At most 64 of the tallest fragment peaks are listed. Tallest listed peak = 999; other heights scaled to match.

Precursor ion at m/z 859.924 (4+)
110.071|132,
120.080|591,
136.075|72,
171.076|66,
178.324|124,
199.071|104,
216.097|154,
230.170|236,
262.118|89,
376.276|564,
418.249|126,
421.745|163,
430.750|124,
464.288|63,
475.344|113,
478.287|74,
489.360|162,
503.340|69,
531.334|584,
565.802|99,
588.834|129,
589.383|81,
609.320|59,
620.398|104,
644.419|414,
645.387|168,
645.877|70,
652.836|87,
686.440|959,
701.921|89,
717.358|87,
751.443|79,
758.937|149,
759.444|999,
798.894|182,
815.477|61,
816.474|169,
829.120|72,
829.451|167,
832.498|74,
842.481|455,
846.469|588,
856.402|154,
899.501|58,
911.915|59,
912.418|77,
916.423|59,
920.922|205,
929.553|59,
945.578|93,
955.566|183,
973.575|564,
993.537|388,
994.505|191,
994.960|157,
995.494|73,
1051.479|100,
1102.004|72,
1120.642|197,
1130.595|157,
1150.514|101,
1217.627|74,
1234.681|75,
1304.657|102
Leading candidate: [TMT6plex]-STLIDTLFNTNFEDYESSHFC[Carbamidomethyl]PNVK[TMT6plex]
Estimated confidence: 0.99
PTMs: a TMT 6/10/11-plex tag on the N-terminus, carbamidomethylation on C21 and a TMT 6/10/11-plex tag on K25; Formula: C148[13C]8H232N34[15N]2O49S; Monoisotopic mass: 3435.6699 Da; Bonds covered: 21 of 24; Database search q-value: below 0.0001; Protein: Septin-10 (SEPTIN10, Q9P0V9)
Matched peaks: 110.071 = H immonium | 120.080 = F immonium | 136.075 = Y immonium | 216.097 = internal-NT | 230.170 = intact tag | 262.118 = internal-FN | 376.276 = y1 | 418.249 = b2 | 475.344 = y2 | 503.340 = a3 | 531.334 = b3 | 565.802 = y7^2+ | 589.383 = y3 | 609.320 = y8^2+ | 644.419 = b4 | 652.836 = y9^2+ | 686.440 = y4 | 717.358 = y10^2+ | 759.444 = b5 | 798.894 = y11^2+ | 829.451 = y5-NH3 | 842.481 = b6-H2O | 846.469 = y5 | 856.402 = y12^2+ | 911.915 = y13-H2O^2+ | 912.418 = y13-NH3^2+ | 920.922 = y13^2+ | 945.578 = a7 | 955.566 = b7-H2O | 973.575 = b7 | 993.537 = y6 | 1051.479 = y15^2+ | 1102.004 = y16^2+ | 1120.642 = b8 | 1130.595 = y7 | 1150.514 = y17-NH3^2+ | 1217.627 = y8 | 1234.681 = b9 | 1304.657 = y9

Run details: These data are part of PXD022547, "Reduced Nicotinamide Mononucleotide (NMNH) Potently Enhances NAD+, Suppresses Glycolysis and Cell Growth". Derived from Homo sapiens. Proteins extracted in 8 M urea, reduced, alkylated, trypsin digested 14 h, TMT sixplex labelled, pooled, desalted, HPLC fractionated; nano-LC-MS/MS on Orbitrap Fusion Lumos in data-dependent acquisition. The sample: material: cultured cells. Enzyme used for proteolysis: trypsin. Data were collected with HCD fragmentation on Orbitrap Fusion Lumos.